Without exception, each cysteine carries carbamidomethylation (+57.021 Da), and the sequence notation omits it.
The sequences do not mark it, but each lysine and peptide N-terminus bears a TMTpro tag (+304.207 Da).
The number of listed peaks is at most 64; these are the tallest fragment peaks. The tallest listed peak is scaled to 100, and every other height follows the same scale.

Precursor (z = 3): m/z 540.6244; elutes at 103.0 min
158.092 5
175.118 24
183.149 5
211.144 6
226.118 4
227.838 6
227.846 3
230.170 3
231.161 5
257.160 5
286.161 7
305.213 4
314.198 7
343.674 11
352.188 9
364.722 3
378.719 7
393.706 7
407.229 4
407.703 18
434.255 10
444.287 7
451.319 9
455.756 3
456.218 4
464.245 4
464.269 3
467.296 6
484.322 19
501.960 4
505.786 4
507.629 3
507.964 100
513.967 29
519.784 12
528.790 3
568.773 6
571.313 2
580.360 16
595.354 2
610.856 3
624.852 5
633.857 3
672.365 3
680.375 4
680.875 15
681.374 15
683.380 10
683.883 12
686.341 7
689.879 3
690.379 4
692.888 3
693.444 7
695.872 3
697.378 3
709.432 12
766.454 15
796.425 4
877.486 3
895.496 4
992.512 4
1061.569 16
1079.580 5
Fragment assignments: y(1) = 175.118, y(4) = 484.322, y(6) = 709.432, y(7) = 766.454, y(8) = 895.496, b(1)++ = 231.161, b(5)++ = 456.218, b(7)++ = 568.773, y(1)-NH3 = 158.092, y(2)-NH3 = 257.160, y(4)-NH3 = 467.296, y(5)-NH3 = 595.354, y(8)-H2O = 877.486, y(10)-H3PO4 = 1061.569, b(3)-H3PO4++ = 314.198, b(4)-H3PO4++ = 378.719, b(5)-H3PO4++ = 407.229, b(6)-H3PO4++ = 455.756, b(7)-H3PO4++ = 519.784, b(9)-H3PO4++ = 624.852, precursor-H3PO4+++ = 507.964, internal-PL-CO = 183.149, internal-PL = 211.144, internal-PQ = 226.118, cleaved tag = 305.213
Peptide call: RPS[Phospho]EGPQPLVR, firm
Modified residues: phosphorylation on S3 | Theoretical neutral mass: 1618.8517 Da | Precursor error: -0.2 ppm | Cleavages seen: 6 of 10 | Protein: Calmodulin-regulated spectrin-associated protein 1 (CAMSAP1, Q5T5Y3) | Position in protein: 627-637 | Organism: Homo sapiens | Observed mass: 1618.851 Da

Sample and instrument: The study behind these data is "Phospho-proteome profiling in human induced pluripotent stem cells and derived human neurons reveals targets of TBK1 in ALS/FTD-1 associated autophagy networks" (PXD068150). Organism: Homo sapiens. Sample conditions: method: TMTpro 18-plex, Orbitrap HCD MS2. The digest was prepared with trypsin. Fragmentation was carried out by HCD.